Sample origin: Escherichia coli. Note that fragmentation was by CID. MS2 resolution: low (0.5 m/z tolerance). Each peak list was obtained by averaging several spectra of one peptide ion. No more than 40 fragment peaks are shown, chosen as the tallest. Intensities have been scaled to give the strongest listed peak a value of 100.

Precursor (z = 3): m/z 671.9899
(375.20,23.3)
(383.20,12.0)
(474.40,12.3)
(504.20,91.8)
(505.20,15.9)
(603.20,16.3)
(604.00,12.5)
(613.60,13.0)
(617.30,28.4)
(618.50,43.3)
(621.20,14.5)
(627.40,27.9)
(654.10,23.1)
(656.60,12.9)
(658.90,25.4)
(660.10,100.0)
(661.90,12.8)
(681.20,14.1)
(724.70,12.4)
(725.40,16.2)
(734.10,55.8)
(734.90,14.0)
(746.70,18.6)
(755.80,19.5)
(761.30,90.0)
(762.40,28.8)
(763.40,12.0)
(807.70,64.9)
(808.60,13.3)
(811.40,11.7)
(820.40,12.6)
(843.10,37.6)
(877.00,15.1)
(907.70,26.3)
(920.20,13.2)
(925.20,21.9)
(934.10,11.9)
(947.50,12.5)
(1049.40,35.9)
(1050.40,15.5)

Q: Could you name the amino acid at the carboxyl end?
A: Arginine (R)

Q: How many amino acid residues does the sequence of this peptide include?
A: 17 residues long.

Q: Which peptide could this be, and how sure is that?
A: EAEAFEDKFWSGIELSR - very high

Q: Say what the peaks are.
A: 504.20 y(4) | 761.30 y(7) | 807.70 y(13)++ | 734.10 y(12)++ | 618.50 b(10)-H2O++ | 843.10 y(14)++ | 1049.40 b(9)-H2O | 762.40 y(7) iso1 | 617.30 y(5) | 627.40 b(10)++ | 907.70 y(15)++ | 375.20 y(3) | 755.80 b(13)++ | 505.20 y(4) iso1 | 1050.40 b(9)-H2O iso1 | 877.00 b(15)++ | 920.20 b(8) or b(16)++ | 661.90 b(11)-H2O++ | 820.40 b(14)++ | 947.50 y(8) | 474.40 y(8)++ | 383.20 b(4)-H2O | 811.40 b(14)-H2O++